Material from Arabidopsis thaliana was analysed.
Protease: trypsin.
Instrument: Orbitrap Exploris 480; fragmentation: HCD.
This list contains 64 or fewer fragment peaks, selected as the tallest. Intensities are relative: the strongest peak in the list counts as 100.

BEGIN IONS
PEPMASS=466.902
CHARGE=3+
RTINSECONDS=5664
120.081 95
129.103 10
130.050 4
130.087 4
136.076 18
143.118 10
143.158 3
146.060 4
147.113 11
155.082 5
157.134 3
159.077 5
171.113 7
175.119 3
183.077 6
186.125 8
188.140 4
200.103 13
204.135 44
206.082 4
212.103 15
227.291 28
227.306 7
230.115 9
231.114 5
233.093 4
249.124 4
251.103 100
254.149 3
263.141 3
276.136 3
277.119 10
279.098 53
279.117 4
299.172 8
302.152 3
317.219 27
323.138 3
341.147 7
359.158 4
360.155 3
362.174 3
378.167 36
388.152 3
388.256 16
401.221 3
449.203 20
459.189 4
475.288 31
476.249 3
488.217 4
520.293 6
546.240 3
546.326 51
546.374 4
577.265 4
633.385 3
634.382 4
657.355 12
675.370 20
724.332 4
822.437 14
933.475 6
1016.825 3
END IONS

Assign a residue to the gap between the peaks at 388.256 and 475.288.
The interval measures 87.032 and matches serine (S), residue mass 87.032.

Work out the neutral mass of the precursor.
Multiplying (m/z − 1.00728) by 3 gives a neutral mass of 1397.684 Da.

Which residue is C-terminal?
Lysine (K)

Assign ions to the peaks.
147.113 = y1 +K, 204.135 = y2 +G, 317.219 = y3 +L, 388.256 = y4 +A, 475.288 = y5 +S, 546.326 = y6 +A, 675.370 = y7 +E, 822.437 = y8 +F, 279.098 = b2 +DY, 378.167 = b3 +V, 449.203 = b4 +A, 577.265 = b5 +Q, 724.332 = b6 +F, 129.103 = y1-18, 130.087 = y1-17, 186.125 = y2-18, 657.355 = y7-18, 933.475 = y9-17, 360.155 = b3-18, 251.103 = a2, 143.118 = int. VA-28, 159.077 = int. AS, 171.113 = int. VA, 200.103 = int. AQ, 212.103 = int. ASA-18, 230.115 = int. ASA, 249.124 = int. FE-28, 263.141 = int. YV, 276.136 = int. QF, 277.119 = int. FE, 299.172 = int. VAQ, 359.158 = int. EASA, 120.081 = Imm-F, 136.076 = Imm-Y

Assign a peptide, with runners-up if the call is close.
DYVAQFEASALGK (99%)

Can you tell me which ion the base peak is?
The ion a2 gives the peak at m/z 251.103; it corresponds to the first 2 residues (DY), charge 1+, minus CO.

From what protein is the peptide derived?
Apolipoprotein A-I (APOA1, P15497, Bos taurus), residues 51 to 63.

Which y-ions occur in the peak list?
y1, y2, y3, y4, y5, y6, y7 and y8.